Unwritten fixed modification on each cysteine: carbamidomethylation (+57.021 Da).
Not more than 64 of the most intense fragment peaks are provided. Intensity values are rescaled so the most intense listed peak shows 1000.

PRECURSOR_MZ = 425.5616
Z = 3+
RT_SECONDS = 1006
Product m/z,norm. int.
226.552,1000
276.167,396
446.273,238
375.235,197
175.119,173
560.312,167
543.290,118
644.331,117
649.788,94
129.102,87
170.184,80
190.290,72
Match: TDKVEAANAVTR
Probability: 0.99
Runners-up: none
Modified residues: none
Chemical formula: C52H91N17O20
Theoretical neutral mass: 1273.6626 Da
Share of listed intensity explained: 51%
Bonds covered: 6 of 11
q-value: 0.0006
Neutral mass: 1273.663 Da
Order not fixed by the main ion series: T1-A6
Annotation: 175.119 y1, 276.167 y2, 375.235 y3, 446.273 y4, 560.312 y5, 644.331 b6, 543.290 y5-NH3

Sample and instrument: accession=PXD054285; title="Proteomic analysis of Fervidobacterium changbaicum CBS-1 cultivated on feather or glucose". The sample was obtained from Fervidobacterium changbaicum. Sample details: strain: CBS-1; genome: CP026721. The protein sample was treated with trypsin for digestion. What were the spectra measured on? Orbitrap Exploris 480.